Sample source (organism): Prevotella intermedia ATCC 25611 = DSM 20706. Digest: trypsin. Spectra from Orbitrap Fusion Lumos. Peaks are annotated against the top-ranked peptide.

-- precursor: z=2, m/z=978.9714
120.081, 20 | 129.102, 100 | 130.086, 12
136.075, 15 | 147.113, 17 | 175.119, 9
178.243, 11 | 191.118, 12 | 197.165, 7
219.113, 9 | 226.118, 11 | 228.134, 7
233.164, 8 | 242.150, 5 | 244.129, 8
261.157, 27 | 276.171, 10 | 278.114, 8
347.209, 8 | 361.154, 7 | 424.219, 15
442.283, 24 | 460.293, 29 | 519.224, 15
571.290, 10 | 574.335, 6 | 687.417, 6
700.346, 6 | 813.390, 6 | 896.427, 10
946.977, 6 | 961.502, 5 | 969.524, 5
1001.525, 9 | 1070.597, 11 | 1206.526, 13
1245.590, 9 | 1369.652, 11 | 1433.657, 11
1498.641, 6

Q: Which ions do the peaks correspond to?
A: 120.08 (imm F); 129.10 (y_1-H2O+); 130.09 (y_1-NH3+); 136.08 (imm Y); 147.11 (y_1+); 191.12 (a_2+); 219.11 (b_2+); 228.13 (int. LN); 244.13 (y_2-NH3+); 261.16 (y_2+); 276.17 (int. FK); 278.11 (int. YN); 347.21 (b_3+); 424.22 (y_3+); 442.28 (b_4-H2O+); 460.29 (b_4+); 571.29 (y_4+); 574.34 (b_5+); 687.42 (b_6+); 813.39 (y_6+); 896.43 (y_7-CH4SO+); 946.98 (p-CH4SO++); 1206.53 (y_9-CH4SO+); 1433.66 (y_11-CH4SO+)

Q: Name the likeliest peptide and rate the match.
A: AFKLNLM(+15.99)YM(+15.99)NQFYNK (prob. 0.99)

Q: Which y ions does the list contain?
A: y1, y2, y3, y4 and y6.

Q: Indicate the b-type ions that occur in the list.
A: b2, b3, b4, b5 and b6.

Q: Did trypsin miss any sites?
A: 1 left uncut: after K3.